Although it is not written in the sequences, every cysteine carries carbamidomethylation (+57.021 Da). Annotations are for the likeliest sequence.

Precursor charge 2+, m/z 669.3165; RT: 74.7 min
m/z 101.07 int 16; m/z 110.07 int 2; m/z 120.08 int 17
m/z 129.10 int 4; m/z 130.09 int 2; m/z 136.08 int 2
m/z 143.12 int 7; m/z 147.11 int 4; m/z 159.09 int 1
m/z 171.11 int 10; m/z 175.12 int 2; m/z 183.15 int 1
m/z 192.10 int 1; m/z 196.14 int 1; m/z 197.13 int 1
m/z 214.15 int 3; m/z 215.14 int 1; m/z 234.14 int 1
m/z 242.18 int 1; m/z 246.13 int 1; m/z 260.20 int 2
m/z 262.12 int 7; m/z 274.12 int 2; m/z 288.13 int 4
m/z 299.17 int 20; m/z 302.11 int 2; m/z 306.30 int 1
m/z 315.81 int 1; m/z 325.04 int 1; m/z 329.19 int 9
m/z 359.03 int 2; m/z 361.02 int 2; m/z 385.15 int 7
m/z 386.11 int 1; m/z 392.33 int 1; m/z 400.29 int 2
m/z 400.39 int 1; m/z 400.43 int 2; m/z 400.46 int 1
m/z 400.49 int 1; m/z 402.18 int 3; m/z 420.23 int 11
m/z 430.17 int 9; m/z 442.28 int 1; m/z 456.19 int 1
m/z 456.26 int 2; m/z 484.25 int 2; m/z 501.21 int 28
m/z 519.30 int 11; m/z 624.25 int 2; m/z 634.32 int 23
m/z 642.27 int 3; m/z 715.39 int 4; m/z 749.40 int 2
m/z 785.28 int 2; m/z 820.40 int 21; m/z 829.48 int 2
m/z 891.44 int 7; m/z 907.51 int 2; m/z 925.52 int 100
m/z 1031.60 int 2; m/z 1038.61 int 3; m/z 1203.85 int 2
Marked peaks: 101.07 is a(1) | 120.08 is imm. F | 129.10 is y(1)-H2O | 130.09 is y(1)-NH3 | 147.11 is y(1) | 159.09 is imm. W | 242.18 is y(2)-H2O | 260.20 is y(2) | 420.23 is y(3) | 430.17 is b(4)-NH3 | 501.21 is b(5)-NH3 | 519.30 is y(4) | 634.32 is y(5) | 820.40 is y(6) | 891.44 is y(7)
Best hit: QGFNAWDVCLK
Confidence: confident, 99%
Modified residues: only the fixed ones | Calculated mass: 1336.6234 Da | Error: -3.7 ppm | Observed mass: 1336.618 Da
Likely interfering peptide: GLQIPLSWIPGR/2 at m/z 668.89, with 171.11 is b(2) | 175.12 is y(1) | 299.17 is b(3) | 329.19 is y(3) | 442.28 is y(4) | 715.39 is y(6) | 925.52 is y(8) | 1038.61 is y(9)

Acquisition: The analysed material came from Schistosoma mansoni. Sample details: material: esophageal fragment of adult worm; time: adult, 45 days after mouse infection. Enzyme: trypsin. The peptides were measured on Q Exactive HF.